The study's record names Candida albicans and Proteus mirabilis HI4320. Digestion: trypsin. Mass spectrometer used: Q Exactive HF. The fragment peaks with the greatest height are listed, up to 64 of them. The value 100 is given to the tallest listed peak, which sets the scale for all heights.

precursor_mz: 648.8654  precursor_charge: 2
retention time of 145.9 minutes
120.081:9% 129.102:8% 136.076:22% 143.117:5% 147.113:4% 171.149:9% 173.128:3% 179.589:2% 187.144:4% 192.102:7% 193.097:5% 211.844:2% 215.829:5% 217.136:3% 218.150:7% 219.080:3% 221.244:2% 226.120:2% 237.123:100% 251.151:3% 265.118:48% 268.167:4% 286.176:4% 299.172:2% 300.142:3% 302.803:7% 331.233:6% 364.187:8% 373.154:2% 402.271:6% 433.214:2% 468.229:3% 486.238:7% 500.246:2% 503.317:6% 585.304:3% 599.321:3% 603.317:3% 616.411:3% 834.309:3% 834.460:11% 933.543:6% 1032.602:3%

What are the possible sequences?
{"TYVVSMLTALAK": 0.99}

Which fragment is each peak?
147.11 [y_1] | 218.15 [y_2] | 331.23 [y_3] | 402.27 [y_4] | 503.32 [y_5] | 616.41 [y_6] | 933.54 [y_9] | 1032.60 [y_10] | 265.12 [b_2] | 364.19 [b_3] | 129.10 [y_1-H2O] | 237.12 [a_2] | 219.08 [int SM] | 268.17 [int VVS-H2O] | 286.18 [int VVS] | 433.21 [int SMLT] | 136.08 [Imm-Y]

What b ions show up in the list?
b2 and b3.

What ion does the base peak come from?
The ion a_2 gives the peak at m/z 237.123; it corresponds to the first 2 residues (TY), charge 1+, minus CO.

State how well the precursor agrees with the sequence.
+0.3 ppm, based on a calculated m/z of 648.8652.

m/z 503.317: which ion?
m/z 503.317 is labelled y_5, which refers to the last 5 residues (TALAK), charge 1+.